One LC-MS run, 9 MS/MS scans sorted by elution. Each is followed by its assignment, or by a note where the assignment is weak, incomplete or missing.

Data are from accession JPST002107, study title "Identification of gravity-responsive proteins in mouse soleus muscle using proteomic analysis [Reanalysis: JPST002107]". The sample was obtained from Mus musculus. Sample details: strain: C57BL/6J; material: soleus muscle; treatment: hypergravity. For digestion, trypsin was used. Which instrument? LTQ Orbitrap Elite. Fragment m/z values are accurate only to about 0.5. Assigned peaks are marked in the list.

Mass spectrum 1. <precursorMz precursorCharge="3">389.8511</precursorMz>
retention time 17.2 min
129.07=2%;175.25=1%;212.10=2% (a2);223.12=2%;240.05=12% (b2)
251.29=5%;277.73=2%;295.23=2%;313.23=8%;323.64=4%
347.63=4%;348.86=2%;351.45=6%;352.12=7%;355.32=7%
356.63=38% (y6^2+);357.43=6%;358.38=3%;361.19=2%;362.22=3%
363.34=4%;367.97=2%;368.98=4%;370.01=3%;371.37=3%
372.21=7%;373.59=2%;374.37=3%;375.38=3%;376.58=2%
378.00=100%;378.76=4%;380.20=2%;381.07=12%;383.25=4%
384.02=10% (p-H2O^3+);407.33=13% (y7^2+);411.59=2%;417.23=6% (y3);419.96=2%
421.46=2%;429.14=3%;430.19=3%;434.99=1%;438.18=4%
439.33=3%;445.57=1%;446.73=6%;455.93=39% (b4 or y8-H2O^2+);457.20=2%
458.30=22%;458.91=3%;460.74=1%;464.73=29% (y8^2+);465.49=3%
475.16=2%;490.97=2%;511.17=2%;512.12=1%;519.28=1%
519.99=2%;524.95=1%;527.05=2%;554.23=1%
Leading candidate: E[Dehydrated]QDTSAHLER (confidence 80%) or EQD[Dehydrated]TSAHLER (confidence 5%) or none of these (confidence 15%)

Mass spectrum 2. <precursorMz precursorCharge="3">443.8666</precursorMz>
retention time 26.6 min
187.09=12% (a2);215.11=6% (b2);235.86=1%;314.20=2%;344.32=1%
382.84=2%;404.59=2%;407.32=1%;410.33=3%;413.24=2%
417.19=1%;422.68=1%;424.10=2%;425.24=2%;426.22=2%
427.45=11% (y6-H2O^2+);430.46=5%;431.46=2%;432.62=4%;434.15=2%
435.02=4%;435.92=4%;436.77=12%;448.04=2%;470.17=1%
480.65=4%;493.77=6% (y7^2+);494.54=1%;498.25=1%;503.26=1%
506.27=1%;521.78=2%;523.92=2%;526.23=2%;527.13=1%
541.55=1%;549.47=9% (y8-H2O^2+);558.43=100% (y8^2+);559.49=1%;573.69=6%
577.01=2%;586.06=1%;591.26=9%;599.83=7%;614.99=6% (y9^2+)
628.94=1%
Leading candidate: TLEDQMNEH[Carbamidomethyl]R (confidence 30%) or TLEDQMNE[Carbamidomethyl]HR (confidence 15%) or TLED[Carbamidomethyl]QMNEHR (confidence 10%) or TLEDQM[Carbamidomethyl]NEHR (confidence 10%) or none of these (confidence 35%)

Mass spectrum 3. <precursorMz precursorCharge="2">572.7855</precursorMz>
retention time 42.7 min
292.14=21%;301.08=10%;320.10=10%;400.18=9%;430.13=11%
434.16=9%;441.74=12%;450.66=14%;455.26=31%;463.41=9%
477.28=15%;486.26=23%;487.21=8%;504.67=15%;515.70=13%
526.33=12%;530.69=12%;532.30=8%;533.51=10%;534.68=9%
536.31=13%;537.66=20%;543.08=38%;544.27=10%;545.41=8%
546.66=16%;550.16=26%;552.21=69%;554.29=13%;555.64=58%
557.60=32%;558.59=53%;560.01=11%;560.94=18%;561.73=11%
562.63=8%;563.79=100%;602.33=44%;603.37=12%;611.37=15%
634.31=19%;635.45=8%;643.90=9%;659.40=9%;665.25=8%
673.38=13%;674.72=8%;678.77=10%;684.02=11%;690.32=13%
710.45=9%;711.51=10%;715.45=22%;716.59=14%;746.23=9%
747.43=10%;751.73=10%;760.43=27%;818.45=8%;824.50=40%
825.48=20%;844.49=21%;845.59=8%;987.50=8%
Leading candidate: no peptide assigned

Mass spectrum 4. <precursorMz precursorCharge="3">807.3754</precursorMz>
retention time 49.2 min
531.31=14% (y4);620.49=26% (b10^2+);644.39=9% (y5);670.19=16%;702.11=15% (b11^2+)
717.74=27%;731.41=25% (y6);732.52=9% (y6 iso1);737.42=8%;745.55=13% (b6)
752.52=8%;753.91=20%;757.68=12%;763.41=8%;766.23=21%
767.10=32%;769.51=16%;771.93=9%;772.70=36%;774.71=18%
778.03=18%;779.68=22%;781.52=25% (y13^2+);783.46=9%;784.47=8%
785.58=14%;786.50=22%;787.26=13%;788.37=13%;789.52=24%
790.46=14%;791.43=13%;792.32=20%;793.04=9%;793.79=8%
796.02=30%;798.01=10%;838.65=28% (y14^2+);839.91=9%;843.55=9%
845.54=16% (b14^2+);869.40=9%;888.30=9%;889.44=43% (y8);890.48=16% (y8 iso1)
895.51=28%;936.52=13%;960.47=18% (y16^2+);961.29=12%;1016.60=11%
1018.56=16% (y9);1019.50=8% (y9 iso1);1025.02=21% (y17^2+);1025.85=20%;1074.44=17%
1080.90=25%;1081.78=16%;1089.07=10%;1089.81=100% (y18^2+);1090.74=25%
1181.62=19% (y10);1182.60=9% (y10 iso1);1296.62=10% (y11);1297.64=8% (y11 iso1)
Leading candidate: GK[Carbamidomethyl]EEMLNQHDYESASLQEVR (confidence 35%) or [Carbamidomethyl]-GKEEMLNQHDYESASLQEVR (confidence 35%) or none of these (confidence 30%)

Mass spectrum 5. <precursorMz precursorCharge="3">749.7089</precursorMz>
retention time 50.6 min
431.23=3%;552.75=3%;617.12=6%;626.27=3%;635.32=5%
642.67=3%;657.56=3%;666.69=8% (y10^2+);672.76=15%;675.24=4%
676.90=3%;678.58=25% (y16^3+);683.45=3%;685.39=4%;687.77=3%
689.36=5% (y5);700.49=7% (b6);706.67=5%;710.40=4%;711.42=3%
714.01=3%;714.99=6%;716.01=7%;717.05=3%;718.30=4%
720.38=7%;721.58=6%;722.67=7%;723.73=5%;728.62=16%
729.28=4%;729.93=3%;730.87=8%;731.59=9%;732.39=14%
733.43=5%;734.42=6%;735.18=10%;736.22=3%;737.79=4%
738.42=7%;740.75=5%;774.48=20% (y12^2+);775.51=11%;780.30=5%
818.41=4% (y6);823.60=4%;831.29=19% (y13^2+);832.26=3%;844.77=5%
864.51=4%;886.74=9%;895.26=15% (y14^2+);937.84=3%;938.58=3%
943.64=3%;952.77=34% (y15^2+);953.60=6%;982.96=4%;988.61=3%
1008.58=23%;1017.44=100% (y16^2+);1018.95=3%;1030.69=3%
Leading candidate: TLEDQLSEVKTK[Carbamidomethyl]EEEQQR (confidence 50%) or TLEDQLSEVK[Carbamidomethyl]TKEEEQQR (confidence 15%) or none of these (confidence 35%)

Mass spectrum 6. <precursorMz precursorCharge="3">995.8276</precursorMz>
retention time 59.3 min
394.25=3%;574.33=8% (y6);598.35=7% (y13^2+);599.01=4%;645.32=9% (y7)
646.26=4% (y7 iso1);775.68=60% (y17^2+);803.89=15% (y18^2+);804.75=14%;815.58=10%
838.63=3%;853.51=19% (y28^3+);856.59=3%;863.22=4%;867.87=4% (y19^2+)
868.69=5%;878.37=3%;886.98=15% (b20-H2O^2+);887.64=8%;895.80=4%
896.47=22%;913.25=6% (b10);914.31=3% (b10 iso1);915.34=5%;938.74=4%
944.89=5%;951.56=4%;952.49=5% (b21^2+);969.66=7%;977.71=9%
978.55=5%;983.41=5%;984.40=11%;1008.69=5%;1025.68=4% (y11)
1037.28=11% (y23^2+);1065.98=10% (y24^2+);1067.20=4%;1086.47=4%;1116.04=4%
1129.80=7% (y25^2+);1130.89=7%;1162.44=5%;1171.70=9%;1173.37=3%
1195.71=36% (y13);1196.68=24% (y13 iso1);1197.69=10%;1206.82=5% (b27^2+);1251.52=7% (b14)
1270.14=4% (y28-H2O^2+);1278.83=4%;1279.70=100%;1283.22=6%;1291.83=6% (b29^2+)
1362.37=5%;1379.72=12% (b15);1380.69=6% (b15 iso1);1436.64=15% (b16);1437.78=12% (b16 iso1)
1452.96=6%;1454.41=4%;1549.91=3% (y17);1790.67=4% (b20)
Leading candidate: GDAGQP[Oxidation]GEKGPP[Oxidation]GAQGPP[Oxidation]GSP[Oxidation]GPLGIAGLTGAR (confidence 70%) or none of these (confidence 30%)

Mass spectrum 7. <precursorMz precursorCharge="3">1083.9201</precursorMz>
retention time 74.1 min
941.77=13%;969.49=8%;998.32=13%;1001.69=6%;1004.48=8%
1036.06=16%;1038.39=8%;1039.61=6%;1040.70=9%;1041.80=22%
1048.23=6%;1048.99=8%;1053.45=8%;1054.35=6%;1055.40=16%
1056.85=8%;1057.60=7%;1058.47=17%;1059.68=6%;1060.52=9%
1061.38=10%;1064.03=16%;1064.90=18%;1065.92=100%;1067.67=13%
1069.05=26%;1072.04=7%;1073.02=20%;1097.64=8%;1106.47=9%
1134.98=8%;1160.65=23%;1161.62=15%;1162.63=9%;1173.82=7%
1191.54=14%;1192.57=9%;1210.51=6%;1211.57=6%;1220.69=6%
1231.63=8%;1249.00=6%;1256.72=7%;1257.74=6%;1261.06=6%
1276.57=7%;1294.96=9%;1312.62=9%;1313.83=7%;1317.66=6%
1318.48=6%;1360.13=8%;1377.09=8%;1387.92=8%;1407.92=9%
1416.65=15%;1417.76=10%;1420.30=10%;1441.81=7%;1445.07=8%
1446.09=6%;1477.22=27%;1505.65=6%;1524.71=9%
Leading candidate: no reliable match

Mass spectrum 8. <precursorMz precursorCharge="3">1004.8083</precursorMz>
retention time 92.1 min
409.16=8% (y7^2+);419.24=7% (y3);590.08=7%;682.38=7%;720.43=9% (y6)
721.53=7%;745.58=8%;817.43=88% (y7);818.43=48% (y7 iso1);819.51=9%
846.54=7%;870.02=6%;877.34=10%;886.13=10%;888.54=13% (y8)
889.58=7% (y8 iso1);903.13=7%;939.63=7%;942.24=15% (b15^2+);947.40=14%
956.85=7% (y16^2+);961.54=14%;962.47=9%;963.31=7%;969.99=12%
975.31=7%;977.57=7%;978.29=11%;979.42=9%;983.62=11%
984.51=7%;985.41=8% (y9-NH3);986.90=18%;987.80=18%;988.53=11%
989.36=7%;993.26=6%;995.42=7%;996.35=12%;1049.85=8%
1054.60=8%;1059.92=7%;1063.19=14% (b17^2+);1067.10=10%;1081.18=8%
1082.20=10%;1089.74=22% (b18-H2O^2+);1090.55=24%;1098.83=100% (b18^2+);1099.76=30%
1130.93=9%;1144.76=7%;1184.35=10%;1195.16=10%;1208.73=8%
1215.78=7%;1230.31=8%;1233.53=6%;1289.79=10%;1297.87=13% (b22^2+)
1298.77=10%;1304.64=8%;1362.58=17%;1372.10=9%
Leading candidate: VDHFVQW[Dioxidation]GVDNYNYLQNAPPGFFPR (confidence 35%) or none of these (confidence 65%)

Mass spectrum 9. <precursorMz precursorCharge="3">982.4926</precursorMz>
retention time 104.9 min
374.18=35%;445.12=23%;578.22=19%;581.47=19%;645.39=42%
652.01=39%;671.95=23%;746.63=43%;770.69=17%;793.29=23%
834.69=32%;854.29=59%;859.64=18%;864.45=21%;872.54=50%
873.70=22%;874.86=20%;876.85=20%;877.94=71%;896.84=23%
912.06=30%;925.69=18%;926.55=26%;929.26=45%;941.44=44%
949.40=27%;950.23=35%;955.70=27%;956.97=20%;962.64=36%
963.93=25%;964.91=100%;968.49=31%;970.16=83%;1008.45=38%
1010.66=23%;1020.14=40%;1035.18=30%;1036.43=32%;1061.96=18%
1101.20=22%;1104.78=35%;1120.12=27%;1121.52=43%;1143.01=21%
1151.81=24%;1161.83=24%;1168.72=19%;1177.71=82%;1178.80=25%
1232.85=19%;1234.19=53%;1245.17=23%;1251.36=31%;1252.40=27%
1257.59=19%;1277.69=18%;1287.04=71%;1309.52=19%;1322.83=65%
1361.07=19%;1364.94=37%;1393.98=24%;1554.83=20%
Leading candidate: unidentified